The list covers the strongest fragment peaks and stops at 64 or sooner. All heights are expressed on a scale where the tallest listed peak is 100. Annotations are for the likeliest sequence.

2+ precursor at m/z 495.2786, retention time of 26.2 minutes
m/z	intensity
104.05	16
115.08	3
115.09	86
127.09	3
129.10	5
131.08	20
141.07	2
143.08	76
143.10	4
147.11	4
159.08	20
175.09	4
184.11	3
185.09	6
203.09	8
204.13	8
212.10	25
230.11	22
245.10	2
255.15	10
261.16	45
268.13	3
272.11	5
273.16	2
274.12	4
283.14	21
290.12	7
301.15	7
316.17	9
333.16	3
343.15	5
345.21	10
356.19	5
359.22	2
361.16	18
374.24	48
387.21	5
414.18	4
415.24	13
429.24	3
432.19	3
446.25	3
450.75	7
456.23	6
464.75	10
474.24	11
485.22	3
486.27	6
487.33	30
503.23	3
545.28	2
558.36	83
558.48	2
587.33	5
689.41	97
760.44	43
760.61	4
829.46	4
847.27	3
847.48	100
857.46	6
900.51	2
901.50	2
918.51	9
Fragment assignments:
Imm-M: 104.05
a2+: 115.09
y1-H2O+: 129.10
internal AS-CO: 131.08
internal AS-H2O: 141.07
b2+: 143.08
y1+: 147.11
internal AS: 159.08
internal AM-CO: 175.09
internal AM: 203.09
y2+: 204.13
b3-H2O+: 212.10
b3+: 230.11
y3+: 261.16
internal SAM-H2O: 272.11
a4+: 273.16
internal AMA: 274.12
b4-H2O+: 283.14
internal SAM: 290.12
b4+: 301.15
internal MAI: 316.17
y7++: 345.21
internal ASAM: 361.16
y4+: 374.24
internal AMAI: 387.21
b5-H2O+: 414.18
y9-H2O++: 415.24
b5+: 432.19
y10-H2O++: 450.75
b6-H2O+: 485.22
p-H2O++: 486.27
y5+: 487.33
b6+: 503.23
y6+: 558.36
y7+: 689.41
y8+: 760.44
y9-H2O+: 829.46
y9+: 847.48
y10-H2O+: 900.51
y10+: 918.51
First choice: AASAMAILGGK
Certainty: very strong
Alternative assignments: -
Mods: none
Formula: C42H76N12O13S
Mass error: +5.1 ppm
Explained intensity: 90%
Protein match: Periplasmic [NiFe] hydrogenase large subunit (C3Y92_13770, A0A4V0YR16)
Position in protein: 215-225
Precursor neutral mass: 988.543 Da

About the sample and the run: Sample details: material: cells; genotype: wild type; treatment: electron donor: methanol; dose: 20 mM; medium: sulfate basal medium with cobalt and vitamin B12; time: mid-exponential phase. Digestion: trypsin. Fragment spectra were generated by HCD and measured on Orbitrap Exploris 480.